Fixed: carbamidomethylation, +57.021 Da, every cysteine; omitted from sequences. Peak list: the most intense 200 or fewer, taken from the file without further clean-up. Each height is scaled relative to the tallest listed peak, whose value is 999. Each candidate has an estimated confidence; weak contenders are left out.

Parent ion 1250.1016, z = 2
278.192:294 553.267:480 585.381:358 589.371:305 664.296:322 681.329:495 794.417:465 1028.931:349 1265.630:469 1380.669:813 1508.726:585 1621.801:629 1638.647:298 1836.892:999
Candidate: DFSALESQLQDTQELLQEENR[Label:13C(6)]
Posterior probability: 0.90
Chemical formula: C98[13C]6H165N29O42
Monoisotopic mass: 2498.1868 Da
Share of listed intensity explained: 77%
Protein match: Myosin-9 (MYH9, P35579)
Protein positions: 1302-1322
Protein's organism: Homo sapiens
Order not fixed by the main ion series: D1-E6, S7-Q8, T12-L15, E18-R21
Fragment annotation: 553.267 y4, 664.296 y5-NH3, 681.329 y5, 794.417 y6, 1265.630 y10, 1380.669 y11, 1508.726 y12, 1621.801 y13, 1836.892 y15

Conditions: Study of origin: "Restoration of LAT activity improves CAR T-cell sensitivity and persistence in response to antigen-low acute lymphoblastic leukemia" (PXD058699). Sample from Homo sapiens. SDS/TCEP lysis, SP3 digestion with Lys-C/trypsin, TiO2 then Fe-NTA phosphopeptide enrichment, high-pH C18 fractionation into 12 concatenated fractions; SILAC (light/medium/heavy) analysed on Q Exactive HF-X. The peptides result from digestion with trypsin. Spectrometer: Q Exactive HF-X. Charge deconvolution was applied to those fragments whose charge was readable.